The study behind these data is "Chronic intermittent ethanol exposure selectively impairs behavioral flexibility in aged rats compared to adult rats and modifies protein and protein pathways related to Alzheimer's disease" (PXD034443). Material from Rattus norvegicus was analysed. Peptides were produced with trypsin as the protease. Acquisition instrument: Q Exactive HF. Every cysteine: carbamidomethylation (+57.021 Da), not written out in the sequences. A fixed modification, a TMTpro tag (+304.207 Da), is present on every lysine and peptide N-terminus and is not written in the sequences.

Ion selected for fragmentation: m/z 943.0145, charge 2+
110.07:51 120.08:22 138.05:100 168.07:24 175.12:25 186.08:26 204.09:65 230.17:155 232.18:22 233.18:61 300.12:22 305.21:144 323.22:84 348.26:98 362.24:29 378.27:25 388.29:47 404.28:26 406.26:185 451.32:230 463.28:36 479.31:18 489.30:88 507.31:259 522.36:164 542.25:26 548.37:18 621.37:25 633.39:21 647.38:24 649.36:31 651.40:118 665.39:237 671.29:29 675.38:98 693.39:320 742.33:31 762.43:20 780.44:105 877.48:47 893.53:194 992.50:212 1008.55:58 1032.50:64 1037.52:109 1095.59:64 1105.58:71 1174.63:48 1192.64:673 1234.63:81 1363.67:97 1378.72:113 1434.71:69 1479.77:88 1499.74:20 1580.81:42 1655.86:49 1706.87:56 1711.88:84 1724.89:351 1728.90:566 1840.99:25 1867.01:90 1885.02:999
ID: TTWPSDLEEAK (confident, 99%)
PTMs: only the fixed ones
Chemical formula: C72[13C]14H135N15[15N]4O27
Calculated monoisotopic mass: 1884.0126 Da
Mass error: +1.0 ppm
Observed mass: 1884.014 Da
Peak labels: {"1885.02": "precursor", "1192.64": "y8", "693.39": "b3", "507.31": "b2", "665.39": "a3", "451.32": "y1", "992.50": "b6", "893.53": "y5", "406.26": "b1", "522.36": "y2", "305.21": "whole tag", "651.40": "y3", "1378.72": "y9", "780.44": "y4", "675.38": "b3-H2O", "1363.67": "b9", "1479.77": "y10", "489.30": "b2-H2O", "1234.63": "b8", "1105.58": "b7", "1434.71": "b10", "1095.59": "y7", "1008.55": "y6", "1174.63": "y8-H2O", "877.48": "b5", "671.29": "int. PSDLEE", "542.25": "int. PSDLE", "378.27": "a1", "300.12": "int. PSD", "633.39": "y3-H2O", "762.43": "y4-H2O", "479.31": "a2"}